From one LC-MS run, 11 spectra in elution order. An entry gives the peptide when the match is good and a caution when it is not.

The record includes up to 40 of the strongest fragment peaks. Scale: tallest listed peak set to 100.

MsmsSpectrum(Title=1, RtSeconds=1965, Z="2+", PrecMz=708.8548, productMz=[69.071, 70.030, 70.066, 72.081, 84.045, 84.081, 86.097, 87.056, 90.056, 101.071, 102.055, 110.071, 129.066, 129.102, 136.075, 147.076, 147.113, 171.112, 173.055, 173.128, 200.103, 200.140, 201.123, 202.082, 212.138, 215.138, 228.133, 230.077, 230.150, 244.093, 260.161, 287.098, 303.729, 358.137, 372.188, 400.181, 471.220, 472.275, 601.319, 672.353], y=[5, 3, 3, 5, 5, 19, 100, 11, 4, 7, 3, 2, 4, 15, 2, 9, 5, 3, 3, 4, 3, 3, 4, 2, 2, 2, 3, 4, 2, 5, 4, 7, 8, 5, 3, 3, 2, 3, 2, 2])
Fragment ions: immonium E-H2O 84.045; immonium K-NH3 84.081; immonium L/I 86.097; immonium N 87.056; y1 90.056; immonium Q 101.071; immonium E 102.055; y2-H2O 129.066; y2 147.076; internal IG 171.112; internal GD 173.055; internal AQ 200.103; internal NI-CO 200.140; internal DN-CO 202.082; b2-H2O 212.138; internal TL 215.138; internal NI 228.133; internal DN 230.077; b2 230.150; internal AGD 244.093; y3 260.161; internal GDN 287.098; internal AGDN 358.137; internal EAQA 400.181; y5-H2O 471.220; b4 472.275; b5 601.319; b6 672.353
Assignment: KTLEEAQAGDNIGA, fairly confident
Precursor error: +4.1 ppm; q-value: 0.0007; Organism: Fructobacillus tropaeoli; Precursor neutral mass: 1415.695 Da

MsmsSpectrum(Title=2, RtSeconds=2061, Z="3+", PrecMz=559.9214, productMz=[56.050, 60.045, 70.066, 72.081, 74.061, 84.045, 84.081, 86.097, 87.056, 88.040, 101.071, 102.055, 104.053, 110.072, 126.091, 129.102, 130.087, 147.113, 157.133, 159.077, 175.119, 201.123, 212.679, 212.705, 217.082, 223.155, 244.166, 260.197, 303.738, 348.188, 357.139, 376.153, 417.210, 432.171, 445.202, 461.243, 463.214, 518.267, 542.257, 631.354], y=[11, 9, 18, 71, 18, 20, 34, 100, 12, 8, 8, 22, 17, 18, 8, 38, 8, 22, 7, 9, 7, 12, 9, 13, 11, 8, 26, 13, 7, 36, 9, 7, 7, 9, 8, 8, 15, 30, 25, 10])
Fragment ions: immonium V 72.081; immonium T 74.061; immonium Q-NH3 84.045; immonium L/I 86.097; immonium N 87.056; immonium D 88.040; immonium Q 101.071; immonium M 104.053; y1 175.119; y4 461.243; y5 518.267; y6 631.354
Assignment: MDDQNQVTDLGGTQR, leaning
Precursor neutral mass: 1676.742 Da

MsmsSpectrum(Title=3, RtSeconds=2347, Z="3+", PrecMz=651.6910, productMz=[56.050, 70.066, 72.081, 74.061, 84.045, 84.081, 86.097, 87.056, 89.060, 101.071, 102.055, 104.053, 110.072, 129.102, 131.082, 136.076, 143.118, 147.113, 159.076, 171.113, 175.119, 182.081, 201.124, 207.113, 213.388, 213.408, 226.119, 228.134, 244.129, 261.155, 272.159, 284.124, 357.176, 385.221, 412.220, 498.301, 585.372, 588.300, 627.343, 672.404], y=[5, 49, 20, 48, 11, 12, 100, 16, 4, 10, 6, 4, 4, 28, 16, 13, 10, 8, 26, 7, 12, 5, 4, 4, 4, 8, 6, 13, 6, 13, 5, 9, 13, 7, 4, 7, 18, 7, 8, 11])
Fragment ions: immonium P 70.066; immonium E-H2O 84.045; immonium K-NH3 84.081; immonium L/I 86.097; immonium N 87.056; immonium Q 101.071; immonium E 102.055; y1 175.119; internal PAD 284.124; b3 385.221; internal PADK 412.220; b4 498.301; y5 585.372; b5 627.343; y6 672.404
Assignment: RIDIEQNPADKSPSIIR isolated at M+1, leaning
Precursor neutral mass: 1952.051 Da (M+1 peak)

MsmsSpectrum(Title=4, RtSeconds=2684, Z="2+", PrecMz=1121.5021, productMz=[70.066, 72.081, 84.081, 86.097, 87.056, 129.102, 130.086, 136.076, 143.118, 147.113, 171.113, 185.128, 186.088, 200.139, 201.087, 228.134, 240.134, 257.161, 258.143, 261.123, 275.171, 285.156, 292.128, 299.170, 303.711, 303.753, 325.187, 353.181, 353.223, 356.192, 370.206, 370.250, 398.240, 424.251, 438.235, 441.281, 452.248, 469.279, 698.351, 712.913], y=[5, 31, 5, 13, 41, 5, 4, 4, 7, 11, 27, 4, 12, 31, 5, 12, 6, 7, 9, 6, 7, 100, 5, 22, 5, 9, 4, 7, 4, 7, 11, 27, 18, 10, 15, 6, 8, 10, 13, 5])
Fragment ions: immonium P 70.066; immonium V 72.081; immonium K-NH3 84.081; immonium L/I 86.097; immonium N 87.056; y1-H2O 129.102; y1-NH3 130.086; immonium Y 136.076; a2 143.118; y1 147.113; b2 171.113; internal IA 185.128; internal AN 186.088; internal NI-CO 200.139; internal AE 201.087; internal NI 228.134; a3 257.161; y2-NH3 258.143; internal PY 261.123; y2 275.171; b3 285.156; internal YQ 292.128; internal ANI 299.170; internal ANIA 370.206; b4 398.240; y3 438.235; a5 441.281; b5-NH3 452.248; b5 469.279; y5 698.351
Assignment: VANIAEDDMADPTNSPYYQK, fairly confident
Precursor error: +0.0 ppm; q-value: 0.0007; Organism: Fructobacillus tropaeoli; Precursor neutral mass: 2240.990 Da

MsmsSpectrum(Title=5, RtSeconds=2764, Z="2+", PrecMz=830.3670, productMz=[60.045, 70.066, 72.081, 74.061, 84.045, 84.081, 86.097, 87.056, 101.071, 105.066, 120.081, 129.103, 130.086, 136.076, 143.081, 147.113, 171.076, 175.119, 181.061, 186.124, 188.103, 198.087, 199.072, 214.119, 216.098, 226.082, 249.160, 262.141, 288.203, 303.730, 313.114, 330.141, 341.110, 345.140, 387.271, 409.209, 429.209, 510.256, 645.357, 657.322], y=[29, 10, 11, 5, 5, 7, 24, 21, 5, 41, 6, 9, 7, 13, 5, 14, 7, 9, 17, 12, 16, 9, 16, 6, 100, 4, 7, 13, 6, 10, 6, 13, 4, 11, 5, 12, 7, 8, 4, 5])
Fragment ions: a1 60.045; immonium T 74.061; immonium E-H2O 84.045; immonium K-NH3 84.081; immonium L/I 86.097; immonium N 87.056; immonium Q 101.071; immonium F 120.081; y1-H2O 129.103; y1-NH3 130.086; y1 147.113; a2 188.103; b2-H2O 198.087; b2-NH3 199.072; b2 216.098; y2 262.141; b3 345.140; y3 409.209; y4 510.256; y5 657.322
Assignment: SQENDLNSDFTFDK, fairly confident
Precursor error: +8.1 ppm; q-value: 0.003; Organism: Fructobacillus tropaeoli; Precursor neutral mass: 1658.719 Da

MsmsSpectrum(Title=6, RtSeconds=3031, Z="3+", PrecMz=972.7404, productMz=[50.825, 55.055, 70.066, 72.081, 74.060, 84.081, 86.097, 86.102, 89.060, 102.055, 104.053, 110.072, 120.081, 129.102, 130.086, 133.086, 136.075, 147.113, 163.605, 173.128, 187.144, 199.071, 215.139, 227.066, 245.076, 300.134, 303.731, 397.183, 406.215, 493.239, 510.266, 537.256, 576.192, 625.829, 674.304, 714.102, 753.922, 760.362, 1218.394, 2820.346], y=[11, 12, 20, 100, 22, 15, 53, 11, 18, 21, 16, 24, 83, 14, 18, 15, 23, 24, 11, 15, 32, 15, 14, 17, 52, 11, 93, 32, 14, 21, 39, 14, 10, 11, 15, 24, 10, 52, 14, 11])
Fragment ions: immonium V 72.081; y1^2+ 74.060; immonium K-NH3 84.081; immonium L/I 86.097; a1 102.055; immonium M 104.053; immonium H 110.072; immonium F 120.081; y1-H2O 129.102; y1-NH3 130.086; y1 147.113; internal TL-CO 187.144; internal TL 215.139; b2-H2O 227.066; b2 245.076; y4 406.215; y5 537.256; b5-H2O 576.192; y6 674.304
Assignment: EDFSDMMDHQEGDTVTLTSTHMAGMK isolated at M+2, tentative
Precursor neutral mass: 2915.199 Da (M+2 peak)

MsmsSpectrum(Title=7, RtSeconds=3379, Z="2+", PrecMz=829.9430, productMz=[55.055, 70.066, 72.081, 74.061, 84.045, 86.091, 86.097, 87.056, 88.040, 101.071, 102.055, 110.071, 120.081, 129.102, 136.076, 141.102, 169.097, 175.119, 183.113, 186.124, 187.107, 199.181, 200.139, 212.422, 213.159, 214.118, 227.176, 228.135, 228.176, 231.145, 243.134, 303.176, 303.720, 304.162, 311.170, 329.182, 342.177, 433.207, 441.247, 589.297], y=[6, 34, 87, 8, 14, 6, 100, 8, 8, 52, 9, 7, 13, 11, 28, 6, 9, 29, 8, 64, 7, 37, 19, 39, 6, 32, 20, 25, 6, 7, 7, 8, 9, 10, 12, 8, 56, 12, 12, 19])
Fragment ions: immonium V 72.081; immonium T 74.061; immonium E-H2O 84.045; immonium L/I 86.097; a1 87.056; immonium Q 101.071; immonium E 102.055; y1 175.119; a2 186.124; internal VQ-CO 200.139; b2 214.118; internal VQ 228.135; y2 304.162; internal QVT-H2O 311.170; internal QVT 329.182; b3 342.177; y3 433.207; b4 441.247; y5 589.297
Assignment: NVQVTLAETLGVEER isolated at M+1, confident
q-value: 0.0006; Organism: Fructobacillus tropaeoli; Precursor neutral mass: 1657.871 Da (M+1 peak)

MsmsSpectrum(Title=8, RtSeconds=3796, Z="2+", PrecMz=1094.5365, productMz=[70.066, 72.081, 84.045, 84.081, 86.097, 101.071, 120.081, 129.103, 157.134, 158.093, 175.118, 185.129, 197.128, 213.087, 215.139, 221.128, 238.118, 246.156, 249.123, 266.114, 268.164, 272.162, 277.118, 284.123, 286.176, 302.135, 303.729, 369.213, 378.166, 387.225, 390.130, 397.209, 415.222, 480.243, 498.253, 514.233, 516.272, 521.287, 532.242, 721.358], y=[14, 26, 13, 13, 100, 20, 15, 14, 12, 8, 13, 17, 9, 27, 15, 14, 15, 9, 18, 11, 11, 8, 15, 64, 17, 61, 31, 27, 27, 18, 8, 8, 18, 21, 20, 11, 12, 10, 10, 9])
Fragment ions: immonium P 70.066; immonium V 72.081; immonium E-H2O 84.045; immonium L/I 86.097; immonium Q 101.071; immonium F 120.081; internal AI-CO 157.134; y1-NH3 158.093; y1 175.118; internal AI 185.129; internal VP 197.128; b2-H2O 213.087; internal IT 215.139; internal TF-CO 221.128; y2 246.156; internal TF 249.123; internal TAI-H2O 268.164; internal TVA 272.162; internal FE 277.118; b3-H2O 284.123; internal TAI 286.176; b3 302.135; internal PTVA 369.213; internal TFE 378.166; a4 387.225; b4-H2O 397.209; b4 415.222; b5-H2O 498.253; b5 516.272; y4 521.287; y6 721.358
Assignment: ETAITFEYDVPTVAEFQAR isolated at M+1, fairly confident
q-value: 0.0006; Precursor neutral mass: 2187.058 Da (M+1 peak)

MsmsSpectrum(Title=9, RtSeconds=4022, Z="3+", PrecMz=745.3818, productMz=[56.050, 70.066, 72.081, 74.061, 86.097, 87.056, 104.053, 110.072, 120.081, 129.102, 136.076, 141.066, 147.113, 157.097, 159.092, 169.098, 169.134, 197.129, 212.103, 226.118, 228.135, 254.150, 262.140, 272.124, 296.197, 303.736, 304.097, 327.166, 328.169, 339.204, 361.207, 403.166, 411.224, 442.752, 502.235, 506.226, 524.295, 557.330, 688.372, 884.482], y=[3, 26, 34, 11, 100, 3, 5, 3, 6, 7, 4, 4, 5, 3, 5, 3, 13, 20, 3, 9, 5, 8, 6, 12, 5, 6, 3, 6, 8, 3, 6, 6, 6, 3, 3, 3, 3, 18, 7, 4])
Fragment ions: immonium P 70.066; immonium V 72.081; y1^2+ 74.061; immonium L/I 86.097; immonium M 104.053; a2 129.102; immonium Y 136.076; y1 147.113; b2 157.097; internal AP 169.098; internal PV-CO 169.134; internal PV 197.129; internal GGL 228.135; y2 262.140; b3 272.124; internal PVV 296.197; internal GDM 304.097; internal GTAP 327.166; internal PVM 328.169; y3 361.207; b4 403.166; internal PVVD 411.224; y8^2+ 442.752; b5 502.235; internal PVMPV 524.295; y5 557.330; y6 688.372; y8 884.482
Assignment: VGDMVDYGGLLGTAPVMPVVDK isolated at M+1, fairly confident
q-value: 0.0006; Precursor neutral mass: 2233.124 Da (M+1 peak)

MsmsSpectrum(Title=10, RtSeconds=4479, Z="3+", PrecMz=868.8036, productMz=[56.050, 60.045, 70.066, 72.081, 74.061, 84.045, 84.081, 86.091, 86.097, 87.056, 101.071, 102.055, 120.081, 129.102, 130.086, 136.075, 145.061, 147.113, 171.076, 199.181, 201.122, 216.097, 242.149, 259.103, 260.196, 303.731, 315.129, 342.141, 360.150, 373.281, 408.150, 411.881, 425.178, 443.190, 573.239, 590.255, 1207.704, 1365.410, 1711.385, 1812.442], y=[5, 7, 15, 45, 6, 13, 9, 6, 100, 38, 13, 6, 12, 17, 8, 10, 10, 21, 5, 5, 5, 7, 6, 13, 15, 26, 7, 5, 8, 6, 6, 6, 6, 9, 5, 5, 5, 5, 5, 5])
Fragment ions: a1 60.045; immonium V 72.081; y1^2+ 74.061; immonium E-H2O 84.045; immonium K-NH3 84.081; immonium L/I 86.097; immonium N 87.056; immonium Q 101.071; immonium E 102.055; immonium F 120.081; y1-H2O 129.102; y1-NH3 130.086; b2 145.061; y1 147.113; internal NT 216.097; internal LQ 242.149; b3 259.103; y2 260.196; b4-H2O 342.141; b4 360.150; y3 373.281; b5-H2O 443.190; b6-H2O 590.255
Assignment: SGNTTFIIAIDEDRVEEVLQIIK isolated at M+1, fairly confident
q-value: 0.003; Organism: Fructobacillus tropaeoli; Precursor neutral mass: 2603.389 Da (M+1 peak)

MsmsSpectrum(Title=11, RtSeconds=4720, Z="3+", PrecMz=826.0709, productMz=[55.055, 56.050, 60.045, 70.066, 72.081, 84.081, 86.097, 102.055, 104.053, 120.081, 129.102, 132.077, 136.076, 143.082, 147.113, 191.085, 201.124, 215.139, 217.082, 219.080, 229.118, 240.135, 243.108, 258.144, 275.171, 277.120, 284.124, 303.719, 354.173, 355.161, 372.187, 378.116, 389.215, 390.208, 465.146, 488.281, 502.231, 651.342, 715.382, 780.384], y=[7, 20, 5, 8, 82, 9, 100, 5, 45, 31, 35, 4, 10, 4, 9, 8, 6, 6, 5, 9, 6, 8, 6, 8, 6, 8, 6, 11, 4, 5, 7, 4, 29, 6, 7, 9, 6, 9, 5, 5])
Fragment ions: immonium S 60.045; immonium P 70.066; immonium V 72.081; immonium K-NH3 84.081; immonium L/I 86.097; a1 102.055; immonium M 104.053; immonium F 120.081; y1-H2O 129.102; immonium Y 136.076; y1 147.113; internal SM-CO 191.085; internal DL-CO 201.124; a2 215.139; internal SM 219.080; internal DL 229.118; internal NQ 243.108; y2-NH3 258.144; y2 275.171; internal FE 277.120; internal PDA 284.124; y3-NH3 372.187; internal MMD 378.116; y3 389.215; internal SMMD 465.146; y4 488.281; internal PDAFA 502.231; y5 651.342; y6 780.384
Assignment: ELKPDAFAVSMMDLFEYVNQK isolated at M+1, fairly confident
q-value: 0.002; Organism: Fructobacillus tropaeoli; Precursor neutral mass: 2475.191 Da (M+1 peak)

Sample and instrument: Taxon: Fructobacillus tropaeoli. Sample conditions: strain: CRL 2034; material: cell-free extract; medium: MRSf; time: 24 h growth; extract: size-exclusion chromatography selenium peak fraction, trypsin digest. Proteins were cut into peptides with trypsin. The instrument was Q Exactive HF, and the fragmentation method was HCD.